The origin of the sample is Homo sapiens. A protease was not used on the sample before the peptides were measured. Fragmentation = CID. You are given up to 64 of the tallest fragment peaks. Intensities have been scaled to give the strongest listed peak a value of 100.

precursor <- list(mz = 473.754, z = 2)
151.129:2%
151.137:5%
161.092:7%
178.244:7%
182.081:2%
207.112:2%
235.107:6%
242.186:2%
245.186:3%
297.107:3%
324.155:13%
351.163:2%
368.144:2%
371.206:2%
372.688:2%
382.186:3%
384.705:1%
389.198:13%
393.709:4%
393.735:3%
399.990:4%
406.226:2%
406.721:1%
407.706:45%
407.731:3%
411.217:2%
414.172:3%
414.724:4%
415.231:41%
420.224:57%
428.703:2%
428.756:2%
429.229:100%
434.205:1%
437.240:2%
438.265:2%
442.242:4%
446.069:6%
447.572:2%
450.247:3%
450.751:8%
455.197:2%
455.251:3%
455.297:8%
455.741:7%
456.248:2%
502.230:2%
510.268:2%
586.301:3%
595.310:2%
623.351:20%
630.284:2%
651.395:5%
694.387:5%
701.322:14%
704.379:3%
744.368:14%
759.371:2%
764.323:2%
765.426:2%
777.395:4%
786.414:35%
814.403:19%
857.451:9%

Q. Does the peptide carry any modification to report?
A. None.

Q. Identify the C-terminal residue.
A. A, alanine.

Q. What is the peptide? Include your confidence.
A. {"TLHSAIYAA": 0.99}

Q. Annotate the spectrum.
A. 161.092 (y2), 324.155 (y3), 437.240 (y4), 595.310 (y6), 510.268 (b5), 623.351 (b6), 786.414 (b7), 393.709 (b7++), 857.451 (b8), 429.229 (b8++), 384.705 (b7-H2O++), 420.224 (b8-H2O++), 207.112 (YA-CO internal), 235.107 (YA internal)

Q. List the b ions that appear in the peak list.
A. b5, b6, b7 and b8.